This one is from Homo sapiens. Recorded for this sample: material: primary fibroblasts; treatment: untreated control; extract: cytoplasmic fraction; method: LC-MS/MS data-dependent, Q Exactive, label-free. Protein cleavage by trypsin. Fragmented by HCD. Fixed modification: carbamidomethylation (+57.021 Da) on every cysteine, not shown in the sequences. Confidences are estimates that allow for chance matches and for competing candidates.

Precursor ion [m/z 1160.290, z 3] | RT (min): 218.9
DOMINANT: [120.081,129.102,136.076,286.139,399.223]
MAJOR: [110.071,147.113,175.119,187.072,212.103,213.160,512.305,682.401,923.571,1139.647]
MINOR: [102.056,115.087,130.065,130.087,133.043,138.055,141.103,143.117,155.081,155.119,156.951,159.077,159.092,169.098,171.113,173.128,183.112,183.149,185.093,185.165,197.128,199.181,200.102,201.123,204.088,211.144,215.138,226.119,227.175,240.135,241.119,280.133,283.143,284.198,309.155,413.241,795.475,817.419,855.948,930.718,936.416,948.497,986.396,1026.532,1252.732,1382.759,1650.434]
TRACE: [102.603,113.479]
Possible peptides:
1) DAVLLVFANKQDLPNAMNAAEITDKLGLHSLR picked at isotope +1, 0.55
2) DAVLLVFANKQDLPN(deam)AMNAAEITDKLGLHSLR, 0.20
3) DAVLLVFANKQDLPNAMN(deam)AAEITDKLGLHSLR, 0.05
4) other, 0.20
Observed mass: 3477.848 Da (M+1 peak)
Fragment annotation (first sequence): y1 (175.12), y6 (682.40), y7 (795.48), y8 (923.57), y10 (1139.65), y11 (1252.73), b2 (187.07), b3 (286.14), b4 (399.22), b5 (512.31), a2 (159.08), internal-AV-CO (143.12), internal-AV (171.11), internal-SL-CO (173.13), internal-SL-H2O (183.11), internal-LP-CO (183.15), internal-VL-CO (185.17), internal-IT-H2O (197.13), internal-LL-CO (199.18), internal-SL (201.12), internal-LP (211.14), internal-PN (212.10), internal-VL (213.16), internal-IT (215.14), internal-LL (227.18), internal-AVL (284.20), immonium E (102.06), immonium H (110.07), immonium F (120.08)